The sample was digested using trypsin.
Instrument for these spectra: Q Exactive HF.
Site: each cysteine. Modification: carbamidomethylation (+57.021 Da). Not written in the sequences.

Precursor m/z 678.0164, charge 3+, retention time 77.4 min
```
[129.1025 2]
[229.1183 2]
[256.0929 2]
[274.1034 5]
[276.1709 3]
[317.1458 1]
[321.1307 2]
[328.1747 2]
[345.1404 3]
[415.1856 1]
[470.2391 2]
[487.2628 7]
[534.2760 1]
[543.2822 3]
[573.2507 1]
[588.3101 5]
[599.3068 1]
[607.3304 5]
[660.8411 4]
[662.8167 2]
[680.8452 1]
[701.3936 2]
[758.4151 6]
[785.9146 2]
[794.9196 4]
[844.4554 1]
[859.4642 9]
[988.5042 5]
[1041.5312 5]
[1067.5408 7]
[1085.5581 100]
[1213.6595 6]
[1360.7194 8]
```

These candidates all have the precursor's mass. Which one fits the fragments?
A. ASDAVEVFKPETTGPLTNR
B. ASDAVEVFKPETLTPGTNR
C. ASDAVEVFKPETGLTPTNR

Candidate C, ASDAVEVFKPETGLTPTNR. How many b and y ions does each candidate match? 13 for A, 13 for B and 16 for C.

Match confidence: 99%
What each peak is:
487.2628,y4
588.3101,y5
701.3936,y6
758.4151,y7
859.4642,y8
988.5042,y9
1085.5581,y10
543.2822,y10++
1213.6595,y11
607.3304,y11++
1360.7194,y12
794.9196,y14++
844.4554,y15++
274.1034,b3
345.1404,b4
573.2507,b6
470.2391,y4-NH3
1067.5408,y10-H2O
534.2760,y10-H2O++
785.9146,y14-H2O++
256.0929,b3-H2O
317.1458,a4
229.1183,internal-VE
276.1709,internal-FK
415.1856,internal-DAVE
599.3068,internal-PETGLT